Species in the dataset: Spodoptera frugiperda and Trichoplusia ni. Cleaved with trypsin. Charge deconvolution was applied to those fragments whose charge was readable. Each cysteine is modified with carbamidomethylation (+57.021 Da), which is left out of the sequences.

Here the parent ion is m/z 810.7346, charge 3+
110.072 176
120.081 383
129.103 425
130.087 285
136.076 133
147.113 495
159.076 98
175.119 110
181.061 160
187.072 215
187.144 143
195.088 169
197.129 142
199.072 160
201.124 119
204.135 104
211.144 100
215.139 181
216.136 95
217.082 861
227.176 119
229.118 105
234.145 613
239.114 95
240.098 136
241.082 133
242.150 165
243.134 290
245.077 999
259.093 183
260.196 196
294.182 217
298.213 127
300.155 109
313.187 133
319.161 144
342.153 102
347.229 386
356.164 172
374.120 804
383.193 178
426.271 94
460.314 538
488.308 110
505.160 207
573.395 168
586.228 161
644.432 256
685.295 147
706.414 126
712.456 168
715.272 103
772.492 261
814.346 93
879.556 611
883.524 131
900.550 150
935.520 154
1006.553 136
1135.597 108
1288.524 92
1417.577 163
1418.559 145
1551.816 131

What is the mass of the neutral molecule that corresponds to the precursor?
Mass (neutral) 2429.182 Da, computed as (m/z − 1.00728) × 3.

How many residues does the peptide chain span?
21 residues.

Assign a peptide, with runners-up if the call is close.
1. DEEMVVGHFEDELQQAILLSK - 99%

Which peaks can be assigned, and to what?
y1 (147.113), y2 (234.145), y3 (347.229), y4 (460.314), y5 (573.395), y6 (644.432), y7 (772.492), y8 (900.550), b2 (245.077), b3 (374.120), b4 (505.160), b11 (1288.524), y1-H2O (129.103), y1-NH3 (130.087), y2-H2O (216.136), y8-NH3 (883.524), a2 (217.082), int GH (195.088), int LS (201.124), int EL-CO (215.139), int IL (227.176), int EE-H2O (241.082), int LQ (242.150), int EL (243.134), int EE (259.093), int AIL (298.213), int QAI (313.187), int GHF (342.153), int QAIL (426.271), immonium H (110.072), immonium F (120.081)

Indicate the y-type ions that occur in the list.
y1, y2, y3, y4, y5, y6, y7 and y8.

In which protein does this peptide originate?
G kinase-anchoring protein 1 (LOC118273922, A0A2H1VVD9, Spodoptera frugiperda), residues 78 to 98.